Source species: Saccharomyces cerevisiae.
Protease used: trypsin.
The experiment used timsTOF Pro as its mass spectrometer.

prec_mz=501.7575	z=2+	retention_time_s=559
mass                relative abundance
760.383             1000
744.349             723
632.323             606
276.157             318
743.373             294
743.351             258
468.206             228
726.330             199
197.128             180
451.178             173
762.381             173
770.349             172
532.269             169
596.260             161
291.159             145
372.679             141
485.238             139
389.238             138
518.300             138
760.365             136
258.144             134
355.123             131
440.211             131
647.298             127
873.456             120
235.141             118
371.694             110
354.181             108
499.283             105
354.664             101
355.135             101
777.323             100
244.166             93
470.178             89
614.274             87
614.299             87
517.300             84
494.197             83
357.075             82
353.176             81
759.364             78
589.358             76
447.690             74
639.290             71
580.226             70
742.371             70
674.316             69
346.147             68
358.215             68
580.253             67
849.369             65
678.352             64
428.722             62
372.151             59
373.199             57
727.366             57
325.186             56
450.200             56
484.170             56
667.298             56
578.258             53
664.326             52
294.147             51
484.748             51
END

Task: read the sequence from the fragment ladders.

The precursor, m/z 501.7575 with charge state 2+, has neutral mass 1001.500 Da.

y ladder (C-terminus first), start = water + proton (19.018):
y2 276.157: +257.139 = maybe E + K, or R + T; order not shown
y3 389.238: +113.081 = L/I
y4 517.300: +128.062 = Q
y5 632.323: +115.023 = D
y6 760.383: +128.060 = Q
y7 873.456: +113.073 = L/I
Subtract the last y ion from the whole peptide (MH+): 129.05 = E

Take a proton (1.007) as the start and read the b series from the N-terminus:
b(n) 614.274: +613.267 = a gap, left open
b(n) 727.366: +113.092 = L/I
Gap from the last b ion to MH+ - H2O: 257.13 = maybe A + W, or E + K, or R + T; order not shown

What the steps support is ELQDQL{257.139}; they leave the rest open. Read L as L or I.

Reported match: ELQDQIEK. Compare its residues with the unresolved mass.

EK weighs 257.138, for the gap of 257.139.
The whole peptide comes to 1001.503 Da, against 1001.500 measured.

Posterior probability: 99%
Peak labels: 258.144 y2-H2O+, 276.157 y2+, 353.176 b3-H2O+, 371.694 y6-H2O++, 372.151 int. QDQ, 389.238 y3+, 428.722 y7-NH3++, 468.206 b4-H2O+, 485.238 int. LQDQ, 499.283 y4-H2O+, 517.300 y4+, 596.260 b5-H2O+, 614.274 b5+, 632.323 y5+, 727.366 b6+, 742.371 y6-H2O+, 743.351 y6-NH3+, 760.383 y6+, 873.456 y7+